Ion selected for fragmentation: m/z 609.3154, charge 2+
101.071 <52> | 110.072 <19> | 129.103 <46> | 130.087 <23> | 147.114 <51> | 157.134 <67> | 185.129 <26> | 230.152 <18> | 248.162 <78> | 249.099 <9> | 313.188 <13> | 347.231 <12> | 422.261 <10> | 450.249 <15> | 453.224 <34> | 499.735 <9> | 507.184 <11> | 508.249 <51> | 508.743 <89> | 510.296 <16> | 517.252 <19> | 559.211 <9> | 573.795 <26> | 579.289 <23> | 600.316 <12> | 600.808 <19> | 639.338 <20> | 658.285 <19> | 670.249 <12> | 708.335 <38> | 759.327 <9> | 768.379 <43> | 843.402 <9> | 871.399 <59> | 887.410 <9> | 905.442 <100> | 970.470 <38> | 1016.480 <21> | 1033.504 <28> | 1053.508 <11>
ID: ALQHEEYVTK (very strong, 99%)
PTMs: none
Formula: C54H84N14O18
Theoretical neutral mass: 1216.6088 Da
Precursor mass error: +6.1 ppm
Share of listed intensity explained: 91%
Protein match: Ferritin (DEACI_0081, A0A8S0W638)
Taxon: Acididesulfobacillus acetoxydans
Stretches of unproven order: none
Fragment assignments:
  147.114 y1
  248.162 y2
  347.231 y3
  510.296 y4
  639.338 y5
  768.379 y6
  905.442 y7
  453.224 y7 2+
  1033.504 y8
  517.252 y8 2+
  573.795 y9 2+
  185.129 b2
  313.188 b3
  450.249 b4
  579.289 b5
  708.335 b6
  871.399 b7
  970.470 b8
  129.103 y1-H2O
  130.087 y1-NH3
  230.152 y2-H2O
  1016.480 y8-NH3
  508.249 y8-H2O 2+
  508.743 y8-NH3 2+
  1053.508 b9-H2O
  157.134 a2
  843.402 a7
  600.808 precursor-NH3 2+
  101.071 immonium Q
  110.072 immonium H

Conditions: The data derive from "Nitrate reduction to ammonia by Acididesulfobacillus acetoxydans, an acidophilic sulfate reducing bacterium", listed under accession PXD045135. The biological source of the sample is Acididesulfobacillus acetoxydans. Sample conditions: strain: DSM 29876; material: cells; medium: anoxic basal medium with glycerol and yeast extract; time: mid-exponential phase; treatment: sulfate as electron acceptor (20 mM sulfate). The digestion used trypsin. These are HCD spectra acquired on Orbitrap Exploris 480.